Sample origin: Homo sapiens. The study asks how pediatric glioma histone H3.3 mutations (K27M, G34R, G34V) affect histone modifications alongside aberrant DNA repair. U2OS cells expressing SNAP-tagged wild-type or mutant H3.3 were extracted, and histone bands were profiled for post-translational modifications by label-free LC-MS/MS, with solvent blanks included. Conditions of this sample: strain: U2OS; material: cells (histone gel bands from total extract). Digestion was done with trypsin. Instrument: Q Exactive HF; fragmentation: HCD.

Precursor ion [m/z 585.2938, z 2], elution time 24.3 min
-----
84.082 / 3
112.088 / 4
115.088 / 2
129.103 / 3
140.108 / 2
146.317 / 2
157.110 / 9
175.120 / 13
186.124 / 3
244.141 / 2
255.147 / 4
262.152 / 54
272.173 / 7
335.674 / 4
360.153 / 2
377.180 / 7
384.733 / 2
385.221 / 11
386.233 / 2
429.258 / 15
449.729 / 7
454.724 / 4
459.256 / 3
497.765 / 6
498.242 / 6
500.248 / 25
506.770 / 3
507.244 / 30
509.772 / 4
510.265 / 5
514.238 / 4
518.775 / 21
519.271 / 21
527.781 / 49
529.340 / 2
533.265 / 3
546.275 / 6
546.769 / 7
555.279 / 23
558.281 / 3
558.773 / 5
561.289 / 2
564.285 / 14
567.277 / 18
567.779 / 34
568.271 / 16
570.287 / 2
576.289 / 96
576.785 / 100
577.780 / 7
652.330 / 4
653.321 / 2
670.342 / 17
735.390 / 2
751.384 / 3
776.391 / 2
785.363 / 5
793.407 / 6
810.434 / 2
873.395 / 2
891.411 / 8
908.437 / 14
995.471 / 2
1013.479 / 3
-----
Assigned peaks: 175.12 (y1) | 262.15 (y2) | 377.18 (y3) | 670.34 (y5) | 335.67 (y5 2+) | 785.36 (y6) | 527.78 (y8 2+) | 385.22 (b3) | 500.25 (b4) | 793.41 (b6) | 908.44 (b7) | 454.72 (b7 2+) | 995.47 (b8) | 498.24 (b8 2+) | 157.11 (y1-H2O) | 244.14 (y2-H2O) | 360.15 (y3-NH3) | 652.33 (y5-H2O) | 518.78 (y8-H2O 2+) | 519.27 (y8-NH3 2+) | 776.39 (b6-NH3) | 891.41 (b7-NH3) | 576.29 (precursor-H2O 2+) | 576.79 (precursor-NH3 2+) | 112.09 (immonium R-NH3)
Proposed peptides:
  DLRDHRDSR 98%
Modifications: none
Elemental formula: C45H76N20O17
Theoretical neutral mass: 1168.5697 Da
Matched intensity: 65%
Measured neutral mass: 1168.573 Da
Order not shown by the fragments: L2-R3, H5-R6